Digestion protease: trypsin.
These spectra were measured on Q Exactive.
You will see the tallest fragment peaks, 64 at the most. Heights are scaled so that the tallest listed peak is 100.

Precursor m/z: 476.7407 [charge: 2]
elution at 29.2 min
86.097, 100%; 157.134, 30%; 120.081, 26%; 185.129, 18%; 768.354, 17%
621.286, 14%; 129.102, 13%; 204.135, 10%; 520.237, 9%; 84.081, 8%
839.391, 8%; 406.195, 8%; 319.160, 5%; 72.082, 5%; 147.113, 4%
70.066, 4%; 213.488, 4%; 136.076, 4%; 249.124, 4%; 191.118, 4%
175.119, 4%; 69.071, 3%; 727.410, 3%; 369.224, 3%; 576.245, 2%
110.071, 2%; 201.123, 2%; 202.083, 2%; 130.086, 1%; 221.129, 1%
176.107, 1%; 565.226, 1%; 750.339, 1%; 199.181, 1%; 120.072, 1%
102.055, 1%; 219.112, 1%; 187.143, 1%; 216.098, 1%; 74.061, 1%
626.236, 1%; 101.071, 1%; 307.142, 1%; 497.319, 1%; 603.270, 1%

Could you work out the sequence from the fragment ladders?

Given a precursor m/z of 476.7407 and a charge of 2+, the neutral mass equals 951.467 Da.

Here is the y series, read from the C-terminus and starting from water plus a proton (19.018):
y1 147.113: +128.095 = K
y2 204.135: +57.022 = G
y3 319.160: +115.025 = D
y4 406.195: +87.035 = S
y5 520.237: +114.042 = N
y6 621.286: +101.049 = T
y7 768.354: +147.068 = F
y8 839.391: +71.037 = A
Spacing between the final y ion and MH+: 113.08 = L/I

Assigned peptide IAFTNSDGK, theoretical mass 951.466 Da. Caveat: nothing in these steps tells L from I.

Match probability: 99%
Peak identities:
* 74.061 = imm T
* 84.081 = imm K-NH3
* 86.097 = imm L/I
* 120.081 = imm F
* 129.102 = y1-H2O
* 130.086 = y1-NH3
* 147.113 = y1
* 157.134 = a2
* 185.129 = b2
* 191.118 = internal AF-CO
* 202.083 = internal NS
* 204.135 = y2
* 216.098 = internal TN
* 219.112 = internal AF
* 221.129 = internal FT-CO
* 249.124 = internal FT
* 319.160 = y3
* 406.195 = y4
* 520.237 = y5
* 603.270 = y6-H2O
* 621.286 = y6
* 750.339 = y7-H2O
* 768.354 = y7
* 839.391 = y8